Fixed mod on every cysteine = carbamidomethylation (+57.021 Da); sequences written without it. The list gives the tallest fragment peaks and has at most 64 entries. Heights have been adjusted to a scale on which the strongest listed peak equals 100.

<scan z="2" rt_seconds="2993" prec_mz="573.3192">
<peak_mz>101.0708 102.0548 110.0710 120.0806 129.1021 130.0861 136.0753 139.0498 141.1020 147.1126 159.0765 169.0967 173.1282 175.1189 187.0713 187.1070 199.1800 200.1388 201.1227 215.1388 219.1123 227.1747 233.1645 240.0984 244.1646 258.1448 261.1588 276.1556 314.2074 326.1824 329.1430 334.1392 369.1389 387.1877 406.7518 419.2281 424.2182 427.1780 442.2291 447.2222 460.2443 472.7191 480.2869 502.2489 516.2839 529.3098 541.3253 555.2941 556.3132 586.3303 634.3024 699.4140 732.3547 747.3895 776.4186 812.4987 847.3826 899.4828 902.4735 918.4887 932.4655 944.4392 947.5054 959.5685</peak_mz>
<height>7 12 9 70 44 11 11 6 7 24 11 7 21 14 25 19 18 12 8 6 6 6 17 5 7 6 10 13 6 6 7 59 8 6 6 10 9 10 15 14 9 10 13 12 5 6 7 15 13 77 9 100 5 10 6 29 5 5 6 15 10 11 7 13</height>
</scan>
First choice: GEFILGERPK (good, 95%)
Mods: none
Elemental formula: C52H84N14O15
Precursor mass error: -0.2 ppm
Share of listed intensity explained: 61%
Order not shown by the fragments: G1-E2, E7-R8
Annotated peaks: 147.1126 [y1]; 244.1646 [y2]; 529.3098 [y4]; 586.3303 [y5]; 699.4140 [y6]; 812.4987 [y7]; 406.7518 [y7++]; 959.5685 [y8]; 480.2869 [y8++]; 187.0713 [b2]; 334.1392 [b3]; 447.2222 [b4]; 902.4735 [b8]; 129.1021 [y1-H2O]; 130.0861 [y1-NH3]; 159.0765 [a2]; 419.2281 [a4]; 199.1800 [internal IL-CO]; 227.1747 [internal IL]; 233.1645 [internal FI-CO]; 261.1588 [internal FI]; 102.0548 [imm E]; 120.0806 [imm F]

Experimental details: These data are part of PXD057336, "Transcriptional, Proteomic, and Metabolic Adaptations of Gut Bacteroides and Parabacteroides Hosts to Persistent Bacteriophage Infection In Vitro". The protease here was trypsin. Mass spectrometer: Orbitrap Exploris 480. Fragmentation method: HCD.